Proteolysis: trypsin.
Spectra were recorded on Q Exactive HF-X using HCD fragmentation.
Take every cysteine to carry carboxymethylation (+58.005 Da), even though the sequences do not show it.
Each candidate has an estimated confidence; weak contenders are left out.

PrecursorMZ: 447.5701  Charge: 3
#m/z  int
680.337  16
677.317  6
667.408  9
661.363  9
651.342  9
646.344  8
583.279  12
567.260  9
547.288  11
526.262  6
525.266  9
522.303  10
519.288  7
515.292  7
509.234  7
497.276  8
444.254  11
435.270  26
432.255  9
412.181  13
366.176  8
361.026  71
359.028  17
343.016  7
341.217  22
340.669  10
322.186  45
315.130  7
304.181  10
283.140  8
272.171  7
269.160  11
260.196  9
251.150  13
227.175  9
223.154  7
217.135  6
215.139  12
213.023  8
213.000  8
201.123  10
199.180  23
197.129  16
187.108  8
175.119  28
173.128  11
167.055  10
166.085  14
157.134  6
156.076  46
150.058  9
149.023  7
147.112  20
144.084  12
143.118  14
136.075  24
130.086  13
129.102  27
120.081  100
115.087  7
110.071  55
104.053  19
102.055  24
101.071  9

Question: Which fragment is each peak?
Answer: 110.071 is imm. H | 156.076 is y1 | 322.186 is b3 | 435.270 is b4 | 102.055 is imm. E | 680.337 is y6 | 412.181 is int. EPGQ | 251.150 is y2-H2O | 583.279 is y5 | 269.160 is y2 | 304.181 is b3-H2O | 340.669 is y6++ | 101.071 is imm. Q | 525.266 is int. PGQEI | 661.363 is b6 | 283.140 is y5-H2O++ | 315.130 is int. GQE | 509.234 is y4-NH3 | 526.262 is y4 | 157.134 is a2

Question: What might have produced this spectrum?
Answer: ALHLPEPGQEIH
Certainty: secure, 99%